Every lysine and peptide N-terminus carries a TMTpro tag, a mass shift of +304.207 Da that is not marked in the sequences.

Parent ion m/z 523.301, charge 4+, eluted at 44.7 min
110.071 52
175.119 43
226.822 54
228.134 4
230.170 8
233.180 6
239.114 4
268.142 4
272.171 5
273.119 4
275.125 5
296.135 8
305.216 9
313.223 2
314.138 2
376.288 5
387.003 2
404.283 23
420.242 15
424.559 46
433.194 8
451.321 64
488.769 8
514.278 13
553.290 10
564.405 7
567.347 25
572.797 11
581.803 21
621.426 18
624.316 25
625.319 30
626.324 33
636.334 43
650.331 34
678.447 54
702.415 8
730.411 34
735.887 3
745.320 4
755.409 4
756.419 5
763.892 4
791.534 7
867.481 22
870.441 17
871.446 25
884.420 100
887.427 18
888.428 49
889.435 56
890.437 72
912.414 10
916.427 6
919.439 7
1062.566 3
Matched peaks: 451.321 (y1), 678.447 (y4), 110.071 (imm. H), 650.331 (b8++), 730.411 (b3), 567.347 (b2), 404.283 (b1), 581.803 (b7++), 621.426 (y3), 572.797 (b7-H2O++), 553.290 (b6++), 305.216 (intact tag), 296.135 (int HTG), 702.415 (a3), 433.194 (int HHTG), 791.534 (y5), 564.405 (y2), 376.288 (a1), 228.134 (int IGG), 763.892 (b11++)
What it could be:
1. VYYHHTGHIGGIK, very high
Theoretical neutral mass: 2089.1718 Da
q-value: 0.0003
Precursor neutral mass: 2089.175 Da

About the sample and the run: Protein cleavage by trypsin. Spectrometer: Orbitrap Fusion Lumos.